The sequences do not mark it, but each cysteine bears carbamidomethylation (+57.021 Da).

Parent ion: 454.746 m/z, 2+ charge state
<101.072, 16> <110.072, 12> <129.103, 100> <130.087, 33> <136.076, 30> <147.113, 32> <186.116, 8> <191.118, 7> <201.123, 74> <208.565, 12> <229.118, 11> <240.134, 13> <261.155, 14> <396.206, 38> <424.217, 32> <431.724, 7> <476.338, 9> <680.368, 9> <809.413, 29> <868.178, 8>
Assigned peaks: 129.103 y1-H2O | 201.123 a2 | 396.206 y6-H2O²⁺ | 130.087 y1-NH3 | 147.113 y1 | 424.217 y3 | 136.076 immonium Y | 809.413 y6 | 101.072 immonium Q | 261.155 y2 | 229.118 b2 | 680.368 y5
Sequence: VEQKYNK 0.98
Elemental formula: C40H65N11O13
Calculated mass: 907.4763 Da
Backbone bonds with an ion: 5 of 6
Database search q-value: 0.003

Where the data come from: The sample is from Homo sapiens. Recorded for this sample: run type: fraction series; material: kidney cortex biopsy, pooled; fraction: gel slice 16. Proteins were subjected to digestion with trypsin. Tandem mass spectra were obtained on Q Exactive HF.